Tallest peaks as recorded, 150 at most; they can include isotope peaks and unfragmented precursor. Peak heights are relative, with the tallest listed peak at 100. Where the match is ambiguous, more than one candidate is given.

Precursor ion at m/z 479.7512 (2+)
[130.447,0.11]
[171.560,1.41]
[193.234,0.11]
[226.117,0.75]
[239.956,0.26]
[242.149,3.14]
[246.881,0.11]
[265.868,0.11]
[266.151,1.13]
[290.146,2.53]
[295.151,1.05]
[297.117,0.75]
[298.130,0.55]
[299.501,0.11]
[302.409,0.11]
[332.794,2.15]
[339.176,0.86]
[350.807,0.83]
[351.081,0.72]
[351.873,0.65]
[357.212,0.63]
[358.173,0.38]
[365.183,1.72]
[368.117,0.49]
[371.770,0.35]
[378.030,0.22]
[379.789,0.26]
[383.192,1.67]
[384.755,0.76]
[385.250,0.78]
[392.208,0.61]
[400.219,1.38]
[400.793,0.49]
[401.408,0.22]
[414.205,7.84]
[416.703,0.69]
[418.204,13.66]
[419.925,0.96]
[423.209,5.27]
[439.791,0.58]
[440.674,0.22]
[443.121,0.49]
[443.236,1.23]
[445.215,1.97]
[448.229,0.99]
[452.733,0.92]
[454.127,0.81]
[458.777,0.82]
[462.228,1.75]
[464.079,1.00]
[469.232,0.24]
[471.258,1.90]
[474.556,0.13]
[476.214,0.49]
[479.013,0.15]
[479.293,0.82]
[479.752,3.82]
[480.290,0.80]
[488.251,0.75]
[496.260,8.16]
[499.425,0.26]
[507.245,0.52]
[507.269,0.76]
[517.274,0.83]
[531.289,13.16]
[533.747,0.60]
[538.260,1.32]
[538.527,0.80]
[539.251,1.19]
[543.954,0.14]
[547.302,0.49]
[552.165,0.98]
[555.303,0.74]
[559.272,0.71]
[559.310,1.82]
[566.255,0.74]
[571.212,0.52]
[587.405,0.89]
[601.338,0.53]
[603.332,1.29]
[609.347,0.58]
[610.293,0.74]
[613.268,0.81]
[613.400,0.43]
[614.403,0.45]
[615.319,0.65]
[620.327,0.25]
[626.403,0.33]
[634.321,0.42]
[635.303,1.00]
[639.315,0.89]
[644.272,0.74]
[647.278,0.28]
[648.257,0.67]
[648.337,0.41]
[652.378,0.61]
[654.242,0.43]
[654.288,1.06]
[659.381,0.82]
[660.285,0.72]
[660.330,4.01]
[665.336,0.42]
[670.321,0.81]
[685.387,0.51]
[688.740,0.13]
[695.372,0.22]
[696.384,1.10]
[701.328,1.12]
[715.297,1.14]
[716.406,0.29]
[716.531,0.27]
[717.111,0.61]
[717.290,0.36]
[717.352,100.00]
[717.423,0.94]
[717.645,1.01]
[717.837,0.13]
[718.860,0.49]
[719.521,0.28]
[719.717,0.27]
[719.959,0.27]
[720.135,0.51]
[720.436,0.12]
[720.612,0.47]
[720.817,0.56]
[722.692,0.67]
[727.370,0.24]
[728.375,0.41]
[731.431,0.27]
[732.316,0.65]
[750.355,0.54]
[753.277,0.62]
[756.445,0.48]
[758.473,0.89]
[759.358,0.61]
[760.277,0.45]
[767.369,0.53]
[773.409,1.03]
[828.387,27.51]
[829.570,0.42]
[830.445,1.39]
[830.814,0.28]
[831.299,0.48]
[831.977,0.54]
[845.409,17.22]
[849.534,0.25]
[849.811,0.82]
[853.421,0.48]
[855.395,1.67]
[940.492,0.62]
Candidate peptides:
* LQGELQDR - almost certain, 99%
Mass error: -0.1 ppm
Matched intensity: 67%
Protein match: Nucleolar RNA helicase 2 (DDX21, A0A8D1LWS8)
Location: 249-256
Species: Sus scrofa
Observed mass: 957.488 Da
Stretches of unproven order: D7-R8
Fragment annotation: b2+ 242.149 | y4++ 266.151 | y2+ 290.146 | y7-H2O++ 414.205 | y3+ 418.204 | y7++ 423.209 | precursor++ 479.752 | y4+ 531.289 | y5+ 660.330 | y6+ 717.352 | y7-NH3+ 828.387 | y7+ 845.409

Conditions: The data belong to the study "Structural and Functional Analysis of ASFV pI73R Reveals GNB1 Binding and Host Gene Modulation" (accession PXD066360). The sample was obtained from Sus scrofa domesticus. Protease: trypsin. The experiment used timsTOF Pro as its mass spectrometer.